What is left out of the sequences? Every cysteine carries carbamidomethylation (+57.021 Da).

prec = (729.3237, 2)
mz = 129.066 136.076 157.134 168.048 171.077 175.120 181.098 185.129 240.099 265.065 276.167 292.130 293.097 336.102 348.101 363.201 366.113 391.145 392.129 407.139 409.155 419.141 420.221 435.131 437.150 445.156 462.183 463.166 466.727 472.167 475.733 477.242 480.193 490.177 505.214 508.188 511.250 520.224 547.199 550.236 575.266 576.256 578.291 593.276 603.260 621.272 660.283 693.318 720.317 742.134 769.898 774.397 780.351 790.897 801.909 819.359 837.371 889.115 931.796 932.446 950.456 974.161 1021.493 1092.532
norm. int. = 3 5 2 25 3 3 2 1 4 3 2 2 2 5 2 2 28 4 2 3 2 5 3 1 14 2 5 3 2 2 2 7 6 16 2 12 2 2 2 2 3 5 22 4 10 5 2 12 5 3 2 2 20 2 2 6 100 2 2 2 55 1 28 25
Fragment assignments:
| m/z | ion |
|---|---|
| 175.120 | y1 |
| 276.167 | y2 |
| 363.201 | y3 |
| 420.221 | y4 |
| 477.242 | y5 |
| 578.291 | y6 |
| 693.318 | y7 |
| 780.351 | y8 |
| 837.371 | y9 |
| 950.456 | y10 |
| 475.733 | y10²⁺ |
| 1021.493 | y11 |
| 511.250 | y11²⁺ |
| 1092.532 | y12 |
| 366.113 | b2 |
| 437.150 | b3 |
| 508.188 | b4 |
| 621.272 | b5 |
| 819.359 | y9-H2O |
| 932.446 | y10-H2O |
| 466.727 | y10-H2O²⁺ |
| 348.101 | b2-H2O |
| 419.141 | b3-H2O |
| 490.177 | b4-H2O |
| 603.260 | b5-H2O |
| 660.283 | b6-H2O |
| 409.155 | a3 |
| 480.193 | a4 |
| 593.276 | a5 |
| 720.317 | prec-H2O²⁺ |
| 157.134 | internal AL-CO |
| 185.129 | internal AL |
| 136.076 | immonium Y |
Rank 1: [+42.0106]-CYAALGSDTGGSTR
How sure: 0.99
Explained intensity: 80%

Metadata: The sample under study is from Homo sapiens. These are HCD spectra.